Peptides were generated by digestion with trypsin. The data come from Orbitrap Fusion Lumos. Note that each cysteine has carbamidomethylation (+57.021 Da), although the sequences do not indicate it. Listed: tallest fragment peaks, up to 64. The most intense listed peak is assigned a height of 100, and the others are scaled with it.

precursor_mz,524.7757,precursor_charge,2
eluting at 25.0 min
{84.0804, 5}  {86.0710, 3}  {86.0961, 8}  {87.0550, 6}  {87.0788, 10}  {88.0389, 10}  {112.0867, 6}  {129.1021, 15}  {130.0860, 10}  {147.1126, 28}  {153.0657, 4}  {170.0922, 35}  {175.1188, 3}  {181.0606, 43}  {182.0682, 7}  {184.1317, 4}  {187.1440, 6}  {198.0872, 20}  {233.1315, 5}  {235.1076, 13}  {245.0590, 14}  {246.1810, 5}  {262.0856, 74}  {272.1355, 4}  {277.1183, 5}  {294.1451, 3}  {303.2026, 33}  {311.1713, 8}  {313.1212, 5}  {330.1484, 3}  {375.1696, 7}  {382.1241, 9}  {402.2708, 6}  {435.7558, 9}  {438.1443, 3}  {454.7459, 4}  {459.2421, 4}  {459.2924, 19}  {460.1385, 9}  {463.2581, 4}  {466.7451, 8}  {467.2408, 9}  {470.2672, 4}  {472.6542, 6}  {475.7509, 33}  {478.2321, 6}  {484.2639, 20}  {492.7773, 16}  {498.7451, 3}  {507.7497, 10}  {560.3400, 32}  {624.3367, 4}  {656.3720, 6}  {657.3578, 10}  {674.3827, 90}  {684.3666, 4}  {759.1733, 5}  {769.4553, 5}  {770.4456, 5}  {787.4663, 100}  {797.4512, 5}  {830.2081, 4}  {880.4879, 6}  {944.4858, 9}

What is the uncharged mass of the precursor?
In daltons, 1047.537, from (m/z − 1.00728) × 2.

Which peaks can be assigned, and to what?
| m/z | ion |
|---|---|
| 147.1126 | y1 +K |
| 246.1810 | y2 +V |
| 303.2026 | y3 +G |
| 402.2708 | y4 +V |
| 459.2924 | y5 +G |
| 560.3400 | y6 +T |
| 674.3827 | y7 +N |
| 787.4663 | y8 +L |
| 262.0856 | b2 +NM(+15.99) |
| 375.1696 | b3 +L |
| 129.1021 | y1-H2O |
| 130.0860 | y1-NH3 |
| 656.3720 | y7-H2O |
| 657.3578 | y7-NH3 |
| 769.4553 | y8-H2O |
| 770.4456 | y8-NH3 |
| 459.2421 | y9-NH3++ |
| 198.0872 | b2-CH4SO |
| 245.0590 | b2-NH3 |
| 311.1713 | b3-CH4SO |
| 87.0550 | a1 |
| 492.7773 | precursor-CH4SO++ |
| 84.0804 | imm. K-NH3 |
| 86.0961 | imm. L/I |

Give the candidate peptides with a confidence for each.
NM(+15.99)LNTGVGVK (prob. 0.99)

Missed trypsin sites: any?
No site was missed.

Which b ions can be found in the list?
b2 and b3.

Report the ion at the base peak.
Ion: y8. m/z: 787.4663. Corresponds to the last 8 residues (LNTGVGVK), charge 1+.

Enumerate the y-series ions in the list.
y1, y2, y3, y4, y5, y6, y7 and y8.